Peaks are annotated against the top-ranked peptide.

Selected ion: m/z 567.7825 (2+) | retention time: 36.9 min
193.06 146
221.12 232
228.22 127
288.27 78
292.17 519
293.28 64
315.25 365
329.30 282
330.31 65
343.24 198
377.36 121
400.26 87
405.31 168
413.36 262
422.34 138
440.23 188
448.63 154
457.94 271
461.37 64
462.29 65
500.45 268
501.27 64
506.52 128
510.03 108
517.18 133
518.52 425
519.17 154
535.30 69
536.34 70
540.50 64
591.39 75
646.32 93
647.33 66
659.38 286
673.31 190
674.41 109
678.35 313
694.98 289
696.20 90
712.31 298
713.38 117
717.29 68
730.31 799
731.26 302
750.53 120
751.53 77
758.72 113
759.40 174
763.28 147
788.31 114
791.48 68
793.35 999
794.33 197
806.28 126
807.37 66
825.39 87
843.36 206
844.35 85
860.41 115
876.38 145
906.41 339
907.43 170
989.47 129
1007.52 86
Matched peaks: 329.30 [y3 +PGR] | 400.26 [y4 +A] | 673.31 [y6 +TD(+57.02)] | 730.31 [y7 +G] | 843.36 [y8 +L] | 422.34 [y8^2+] | 457.94 [y9^2+ +A] | 221.12 [b2 +GY] | 292.17 [b3 +A] | 405.31 [b4 +L] | 462.29 [b5 +G] | 806.28 [b8 +TD(+57.02)A] | 717.29 [b7-18] | 788.31 [b8-18] | 193.06 [a2] | 377.36 [a4] | 535.30 [a6] | 674.41 [y6 M+1] | 731.26 [y7 M+1] | 807.37 [b8 M+1] | 844.35 [y8 M+1]
Putative IDs: {"GYALGTD(+57.02)APGR": "leaning"}
Precursor neutral mass: 1133.550 Da

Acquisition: The sample material stems from Arabidopsis thaliana. Experimental condition: strain: Col-0; material: whole seedlings; genotype: wild type; treatment: GFP-Trap pull-down; time: 2 weeks; medium: half-strength MS agar; extract: GFP-Trap co-immunoprecipitate, in-gel trypsin digest. Digestion protease: trypsin. Tandem mass spectra were obtained on LTQ Orbitrap Velos by means of CID fragmentation. The fragment scans are low resolution (about ±0.5 m/z).